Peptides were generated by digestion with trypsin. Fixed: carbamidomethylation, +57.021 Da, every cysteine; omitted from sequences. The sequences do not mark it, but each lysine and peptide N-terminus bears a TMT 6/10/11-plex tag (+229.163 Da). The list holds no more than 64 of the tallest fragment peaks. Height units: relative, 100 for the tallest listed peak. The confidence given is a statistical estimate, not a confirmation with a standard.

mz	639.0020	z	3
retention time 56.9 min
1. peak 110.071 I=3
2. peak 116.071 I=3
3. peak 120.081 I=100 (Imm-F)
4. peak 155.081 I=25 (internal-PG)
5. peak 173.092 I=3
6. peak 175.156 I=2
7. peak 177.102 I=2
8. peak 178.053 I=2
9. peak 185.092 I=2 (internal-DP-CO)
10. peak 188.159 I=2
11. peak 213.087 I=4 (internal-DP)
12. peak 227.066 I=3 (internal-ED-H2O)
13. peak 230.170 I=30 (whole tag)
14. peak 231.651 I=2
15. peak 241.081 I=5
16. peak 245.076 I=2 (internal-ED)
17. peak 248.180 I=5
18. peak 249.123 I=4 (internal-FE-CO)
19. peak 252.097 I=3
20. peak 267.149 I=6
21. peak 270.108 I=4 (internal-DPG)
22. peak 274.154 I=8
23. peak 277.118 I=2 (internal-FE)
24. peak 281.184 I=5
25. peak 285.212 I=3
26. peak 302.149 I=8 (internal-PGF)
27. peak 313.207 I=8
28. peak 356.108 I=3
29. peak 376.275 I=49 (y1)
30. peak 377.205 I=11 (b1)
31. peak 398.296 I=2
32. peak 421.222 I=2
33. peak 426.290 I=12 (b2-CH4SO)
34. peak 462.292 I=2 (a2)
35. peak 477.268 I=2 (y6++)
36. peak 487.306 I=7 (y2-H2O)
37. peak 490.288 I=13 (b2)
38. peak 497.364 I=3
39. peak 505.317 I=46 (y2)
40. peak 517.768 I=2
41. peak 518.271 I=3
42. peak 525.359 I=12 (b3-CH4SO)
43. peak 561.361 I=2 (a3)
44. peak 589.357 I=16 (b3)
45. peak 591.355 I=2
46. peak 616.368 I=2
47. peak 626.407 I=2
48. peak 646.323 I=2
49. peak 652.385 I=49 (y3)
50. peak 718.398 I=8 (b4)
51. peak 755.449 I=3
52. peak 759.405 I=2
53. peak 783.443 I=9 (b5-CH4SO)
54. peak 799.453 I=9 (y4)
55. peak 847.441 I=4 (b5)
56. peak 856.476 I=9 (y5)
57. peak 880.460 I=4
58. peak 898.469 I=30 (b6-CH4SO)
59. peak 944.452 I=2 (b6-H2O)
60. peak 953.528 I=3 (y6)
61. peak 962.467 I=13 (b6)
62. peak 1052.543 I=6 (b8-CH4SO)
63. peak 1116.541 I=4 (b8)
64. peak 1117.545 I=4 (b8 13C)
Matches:
- M[Oxidation]LVEEDPGFFEK: confident
Formula: C82[13C]8H137N15[15N]2O26S; Bonds covered: 11 of 11; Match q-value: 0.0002; Observed mass: 1913.984 Da